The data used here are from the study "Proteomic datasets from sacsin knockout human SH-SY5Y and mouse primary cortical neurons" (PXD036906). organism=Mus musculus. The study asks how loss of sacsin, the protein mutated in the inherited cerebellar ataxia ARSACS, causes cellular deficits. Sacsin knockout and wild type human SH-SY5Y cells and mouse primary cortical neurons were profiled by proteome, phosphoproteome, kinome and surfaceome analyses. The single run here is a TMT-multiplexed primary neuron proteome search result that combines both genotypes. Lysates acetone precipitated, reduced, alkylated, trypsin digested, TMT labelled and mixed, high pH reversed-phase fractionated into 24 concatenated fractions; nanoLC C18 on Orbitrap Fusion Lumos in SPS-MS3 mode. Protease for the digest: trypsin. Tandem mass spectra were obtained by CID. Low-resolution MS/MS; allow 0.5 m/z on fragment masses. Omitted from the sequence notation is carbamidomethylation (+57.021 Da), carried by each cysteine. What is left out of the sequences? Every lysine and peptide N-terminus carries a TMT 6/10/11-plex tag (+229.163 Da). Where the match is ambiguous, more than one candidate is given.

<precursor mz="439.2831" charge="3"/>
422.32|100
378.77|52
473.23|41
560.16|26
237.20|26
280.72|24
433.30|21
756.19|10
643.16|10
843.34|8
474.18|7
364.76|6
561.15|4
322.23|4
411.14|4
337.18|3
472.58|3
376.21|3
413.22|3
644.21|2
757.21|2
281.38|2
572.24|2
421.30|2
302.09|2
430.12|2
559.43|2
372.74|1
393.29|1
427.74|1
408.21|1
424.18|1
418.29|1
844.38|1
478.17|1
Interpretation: TLQAISPK (firm)
Modified residues: only the fixed ones; Formula: C54[13C]8H108N12[15N]2O16; Calculated monoisotopic mass: 1314.8277 Da; Matched intensity: 92%; Bonds covered: 4 of 7; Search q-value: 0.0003; Protein match: Isoform 3 of Receptor-type tyrosine-protein phosphatase S (Ptprs, B0V2N1-3); Protein positions: 600-607; Organism: Mus musculus; Precursor neutral mass: 1314.827 Da
Marked peaks: y2++ = 237.20, y3++ = 280.72, b4++ = 322.23, y4++ = 337.18, y1+ = 376.21, b5++ = 378.77, b6-H2O++ = 413.22, b6++ = 422.32, parent-H2O+++ = 433.30, y2+ = 473.23, y2+ isotope = 474.18, y3+ = 560.16, y3+ isotope = 561.15, b4+ = 643.16, b4+ isotope = 644.21, b5+ = 756.19, b5+ isotope = 757.21, b6+ = 843.34, b6+ isotope = 844.38